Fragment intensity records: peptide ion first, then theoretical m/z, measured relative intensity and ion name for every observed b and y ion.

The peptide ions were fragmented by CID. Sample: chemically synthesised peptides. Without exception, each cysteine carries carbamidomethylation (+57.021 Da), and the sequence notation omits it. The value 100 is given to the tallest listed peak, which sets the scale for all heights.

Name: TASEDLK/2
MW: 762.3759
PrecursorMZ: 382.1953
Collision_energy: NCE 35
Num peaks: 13
147.113 4 y1
173.092 32 b2
260.124 23 b3
260.197 23 y2
296.153 1 y5^2
331.671 1 y6^2
375.224 3 y3
389.167 1 b4
504.194 21 b5
504.266 21 y4
591.298 100 y5
617.278 3 b6
662.336 3 y6

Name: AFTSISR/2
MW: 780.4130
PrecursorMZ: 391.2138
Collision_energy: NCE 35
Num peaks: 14
175.119 3 y1
219.113 37 b2
231.637 1 y4^2
262.151 9 y2
282.161 3 y5^2
320.160 13 b3
355.695 3 y6^2
375.235 8 y3
407.193 3 b4
462.267 16 y4
520.277 5 b5
563.315 100 y5
607.309 3 b6
710.383 1 y6

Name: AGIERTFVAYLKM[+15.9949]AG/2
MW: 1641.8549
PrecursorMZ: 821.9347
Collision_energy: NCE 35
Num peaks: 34
242.150 1 b3
294.112 10 y3
371.193 1 b4
385.199 1 y7^2
388.208 1 b7^2
422.207 14 y4
434.733 1 y8^2
437.743 1 b8^2
473.261 2 b9^2
508.268 1 y9^2
527.294 3 b5
535.291 16 y5
554.793 9 b10^2
611.335 7 b11^2
628.341 3 b6
636.842 6 y11^2
675.382 7 b12^2
698.354 22 y6
701.363 5 y12^2
748.900 36 b13^2
769.391 23 y7
775.410 20 b7
784.419 53 b14^2
786.416 5 y14^2
868.460 6 y8
874.478 45 b8
945.515 54 b9
1015.528 3 y9
1108.579 67 b10
1116.576 2 y10
1221.663 100 b11
1272.677 1 y11
1349.758 59 b12
1401.719 1 y12

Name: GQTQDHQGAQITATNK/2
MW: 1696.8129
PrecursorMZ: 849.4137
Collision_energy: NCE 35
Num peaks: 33
261.156 2 y2
287.135 2 b3
362.203 23 y3
415.194 5 b4
433.241 21 y4
452.248 1 y9^2
516.278 5 y10^2
526.231 3 b10^2
530.221 11 b5
534.288 65 y5
584.807 17 y11^2
633.297 9 b12^2
642.321 4 y12^2
647.372 34 y6
667.279 28 b6
706.350 12 y13^2
719.339 8 b14^2
756.874 75 y14^2
775.431 24 y7
776.361 21 b15^2
795.338 60 b7
903.489 100 y9
923.397 29 b9
1031.548 28 y10
1051.455 44 b10
1164.539 88 b11
1168.607 70 y11
1265.587 16 b12
1283.634 32 y12
1336.624 54 b13
1411.692 2 y13
1437.672 11 b14
1551.715 5 b15

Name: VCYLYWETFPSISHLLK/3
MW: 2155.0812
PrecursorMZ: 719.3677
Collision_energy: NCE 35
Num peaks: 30
260.106 6 b2
260.197 6 y2
373.281 1 y3
399.248 1 y7^2
423.170 7 b3
447.774 9 y8^2
510.340 1 y4
536.254 3 b4
571.832 2 y10^2
636.353 4 y11^2
699.317 6 b5
710.456 66 y6
729.393 2 y12^2
797.488 2 y7
810.925 17 y13^2
867.467 14 y14^2
885.396 2 b6
892.411 1 b14^2
894.541 22 y8
948.953 100 b15^2
948.998 100 y15^2
1005.495 2 b16^2
1014.439 2 b7
1029.014 9 y16^2
1041.609 3 y9
1115.487 3 b8
1142.657 2 y10
1271.699 1 y11
1446.640 1 b11
1457.779 1 y12

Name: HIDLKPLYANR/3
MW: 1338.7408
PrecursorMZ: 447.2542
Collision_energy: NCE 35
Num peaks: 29
175.119 2 y1
240.134 1 b4^2
251.150 24 b2
262.135 1 y4^2
289.162 2 y2
304.182 5 b5^2
352.708 14 b6^2
360.199 17 y3
366.177 47 b3
367.203 100 y6^2
409.250 30 b7^2
431.251 8 y7^2
479.261 34 b4
487.793 53 y8^2
490.782 8 b8^2
523.262 72 y4
526.300 2 b9^2
545.306 31 y9^2
583.322 1 b10^2
601.848 22 y10^2
607.356 33 b5
636.346 19 y5
704.409 1 b6
733.399 77 y6
817.493 1 b7
861.494 1 y7
974.578 1 y8
980.556 1 b8
1051.594 1 b9